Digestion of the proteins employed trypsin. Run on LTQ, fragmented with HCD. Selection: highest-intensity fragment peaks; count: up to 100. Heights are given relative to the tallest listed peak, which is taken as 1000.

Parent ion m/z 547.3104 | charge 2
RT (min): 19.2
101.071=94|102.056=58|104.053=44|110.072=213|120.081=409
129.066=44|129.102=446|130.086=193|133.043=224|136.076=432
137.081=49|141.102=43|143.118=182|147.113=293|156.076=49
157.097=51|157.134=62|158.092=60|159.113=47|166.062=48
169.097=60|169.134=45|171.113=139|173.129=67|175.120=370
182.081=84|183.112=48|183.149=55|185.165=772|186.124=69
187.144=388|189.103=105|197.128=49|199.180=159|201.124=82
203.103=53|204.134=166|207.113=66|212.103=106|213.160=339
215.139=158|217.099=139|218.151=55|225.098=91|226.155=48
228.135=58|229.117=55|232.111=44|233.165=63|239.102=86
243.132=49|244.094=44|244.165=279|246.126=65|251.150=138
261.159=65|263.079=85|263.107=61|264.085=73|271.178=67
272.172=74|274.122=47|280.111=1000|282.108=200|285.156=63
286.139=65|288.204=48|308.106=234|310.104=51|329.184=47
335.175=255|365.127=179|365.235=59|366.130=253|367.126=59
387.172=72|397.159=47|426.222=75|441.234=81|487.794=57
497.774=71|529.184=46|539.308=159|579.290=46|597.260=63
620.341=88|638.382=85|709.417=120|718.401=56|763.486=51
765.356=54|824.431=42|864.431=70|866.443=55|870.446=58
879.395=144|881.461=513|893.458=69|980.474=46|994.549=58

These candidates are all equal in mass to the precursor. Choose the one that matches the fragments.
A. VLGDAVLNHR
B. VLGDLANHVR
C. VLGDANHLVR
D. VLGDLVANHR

A (VLGDAVLNHR). Matched b and y fragment ions: 11 for A, 8 for B, 9 for C and 9 for D.

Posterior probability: 99%
Ions assigned:
110.072: immonium H
158.092: y1-NH3
175.120: y1
185.165: a2
213.160: b2
244.094: internal GDA
286.139: internal LGD
426.222: y3
441.234: y8 2+
497.774: y9 2+
539.308: y4
638.382: y5
709.417: y6
824.431: y7
864.431: y8-NH3
881.461: y8
994.549: y9